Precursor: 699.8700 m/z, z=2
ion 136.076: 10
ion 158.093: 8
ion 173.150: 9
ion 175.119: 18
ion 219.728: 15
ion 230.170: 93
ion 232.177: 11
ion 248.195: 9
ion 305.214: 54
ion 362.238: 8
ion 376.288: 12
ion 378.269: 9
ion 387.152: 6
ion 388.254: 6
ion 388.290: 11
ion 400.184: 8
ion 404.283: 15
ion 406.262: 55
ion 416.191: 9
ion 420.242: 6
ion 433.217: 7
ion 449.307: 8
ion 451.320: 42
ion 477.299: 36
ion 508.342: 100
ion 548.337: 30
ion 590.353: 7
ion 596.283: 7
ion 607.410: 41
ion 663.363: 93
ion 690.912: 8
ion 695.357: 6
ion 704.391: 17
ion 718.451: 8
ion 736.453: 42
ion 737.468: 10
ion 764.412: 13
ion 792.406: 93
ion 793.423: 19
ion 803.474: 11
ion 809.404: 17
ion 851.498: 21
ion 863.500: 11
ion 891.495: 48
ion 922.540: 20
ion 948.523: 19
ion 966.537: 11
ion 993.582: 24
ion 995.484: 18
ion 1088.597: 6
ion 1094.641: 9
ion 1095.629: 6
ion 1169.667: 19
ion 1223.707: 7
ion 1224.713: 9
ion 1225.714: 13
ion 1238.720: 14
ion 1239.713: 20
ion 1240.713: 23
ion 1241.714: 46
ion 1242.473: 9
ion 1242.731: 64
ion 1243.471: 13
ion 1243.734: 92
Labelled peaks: y1 +R = 175.12, y4 +NSG = 433.22, y5 +Y = 596.28, y6 +V = 695.36, y7 +N = 809.40, b1 +[TMTpro]-V = 404.28, b3 +GE = 590.35, b4 +N = 704.39, b5 +V = 803.47, b6 +Y = 966.54, y1-NH3 = 158.09, y4-NH3 = 416.19, b6-H2O = 948.52, a1 = 376.29, Imm-Y = 136.08
Call: [TMTpro]-VGENVYNSGR (prob. 0.90)
Modifications: a TMTpro tag on the N-terminus
Elemental formula: C53[13C]7H96N16[15N]2O20
Theoretical neutral mass: 1397.7224 Da
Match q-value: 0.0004
Order taken from the database: G2-E3, N7-G9

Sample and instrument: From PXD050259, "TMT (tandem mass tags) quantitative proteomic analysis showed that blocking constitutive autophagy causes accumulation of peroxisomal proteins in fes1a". organism=Arabidopsis thaliana. Recorded for this sample: material: seedlings; medium: MS solid medium. Cleaved with trypsin. MS2 spectra: HCD, acquired on Q Exactive HF.